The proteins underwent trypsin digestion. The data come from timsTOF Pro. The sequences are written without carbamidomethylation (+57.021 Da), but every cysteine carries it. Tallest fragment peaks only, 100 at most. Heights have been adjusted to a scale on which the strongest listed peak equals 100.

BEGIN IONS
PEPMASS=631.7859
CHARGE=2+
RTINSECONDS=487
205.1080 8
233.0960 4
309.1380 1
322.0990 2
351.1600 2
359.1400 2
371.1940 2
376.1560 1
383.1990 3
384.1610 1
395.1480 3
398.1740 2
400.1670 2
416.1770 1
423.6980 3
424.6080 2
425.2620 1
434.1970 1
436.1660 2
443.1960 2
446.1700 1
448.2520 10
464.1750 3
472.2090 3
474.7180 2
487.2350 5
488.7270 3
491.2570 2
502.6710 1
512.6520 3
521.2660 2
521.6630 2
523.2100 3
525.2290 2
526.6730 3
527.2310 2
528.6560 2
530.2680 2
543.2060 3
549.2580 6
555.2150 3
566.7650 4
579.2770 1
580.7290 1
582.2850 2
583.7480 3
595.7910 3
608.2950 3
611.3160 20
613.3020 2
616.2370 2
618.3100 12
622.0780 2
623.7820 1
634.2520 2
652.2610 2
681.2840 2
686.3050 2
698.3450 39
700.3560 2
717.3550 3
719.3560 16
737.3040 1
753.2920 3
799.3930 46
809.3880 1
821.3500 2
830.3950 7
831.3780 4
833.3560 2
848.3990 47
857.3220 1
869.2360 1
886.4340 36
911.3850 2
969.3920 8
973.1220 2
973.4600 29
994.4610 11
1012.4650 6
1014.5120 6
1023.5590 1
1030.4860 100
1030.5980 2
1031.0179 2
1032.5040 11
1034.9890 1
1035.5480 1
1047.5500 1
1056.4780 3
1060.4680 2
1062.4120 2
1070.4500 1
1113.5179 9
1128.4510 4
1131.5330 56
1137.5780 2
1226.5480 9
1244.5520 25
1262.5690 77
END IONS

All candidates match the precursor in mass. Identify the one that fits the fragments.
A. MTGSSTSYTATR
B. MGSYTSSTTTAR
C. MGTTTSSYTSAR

Choose A, MTGSSTSYTATR. Count of matched b and y ions: 12 for A, 2 for B and 3 for C.

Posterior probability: 0.99
Peak labels:
m/z 233.0960: b2
m/z 359.1400: b4-H2O
m/z 446.1700: b5-H2O
m/z 448.2520: y4
m/z 464.1750: b5
m/z 487.2350: y9^2
m/z 611.3160: y5
m/z 634.2520: b7-H2O
m/z 652.2610: b7
m/z 698.3450: y6
m/z 799.3930: y7
m/z 886.4340: y8
m/z 969.3920: b10-H2O
m/z 973.4600: y9
m/z 1012.4650: y10-H2O
m/z 1030.4860: y10
m/z 1070.4500: b11-H2O
m/z 1113.5179: y11-H2O
m/z 1131.5330: y11
m/z 1262.5690: precursor